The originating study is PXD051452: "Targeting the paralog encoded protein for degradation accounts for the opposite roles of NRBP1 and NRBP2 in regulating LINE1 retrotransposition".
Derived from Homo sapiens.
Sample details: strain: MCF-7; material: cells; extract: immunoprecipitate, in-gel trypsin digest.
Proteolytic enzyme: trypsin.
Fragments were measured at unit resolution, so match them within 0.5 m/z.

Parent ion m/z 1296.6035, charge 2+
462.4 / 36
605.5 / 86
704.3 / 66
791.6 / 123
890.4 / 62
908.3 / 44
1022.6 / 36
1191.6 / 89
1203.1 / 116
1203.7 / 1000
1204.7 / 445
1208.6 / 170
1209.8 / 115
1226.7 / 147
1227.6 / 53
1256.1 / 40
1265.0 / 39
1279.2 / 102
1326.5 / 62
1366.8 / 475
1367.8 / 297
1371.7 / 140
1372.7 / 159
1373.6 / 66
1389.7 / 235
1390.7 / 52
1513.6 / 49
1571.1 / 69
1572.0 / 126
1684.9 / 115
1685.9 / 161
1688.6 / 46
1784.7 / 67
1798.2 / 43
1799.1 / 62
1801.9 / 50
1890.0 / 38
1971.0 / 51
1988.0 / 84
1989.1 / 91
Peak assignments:
- y3, 462.4
- y4, 605.5
- y5, 704.3
- y6, 791.6
- b8-H2O, 890.4
- b9, 1022.6
- y10, 1203.7
- y10 M+1, 1204.7
- b11-H2O, 1208.6
- b11-H2O M+1, 1209.8
- b11, 1226.7
- b11 M+1, 1227.6
- y11, 1366.8
- y11 M+1, 1367.8
- b12-H2O, 1371.7
- b12-NH3, 1372.7
- b12-NH3 M+1, 1373.6
- b12, 1389.7
- b12 M+1, 1390.7
- y13, 1571.1
- y14, 1684.9
- y15, 1798.2
- b16, 1801.9
- b18-NH3, 1971.0
- b18, 1988.0
- b18 M+1, 1989.1
Peptide: SVSLTC(+57.02)M(+15.99)INGFYPSDISVE(+14.02)WEK
Probability correct: 70%
Also possible: SVSLTC(+57.02)M(+15.99)INGFYPSDISVEWE(+14.02)K 20%
Same sequence; the site is what is uncertain.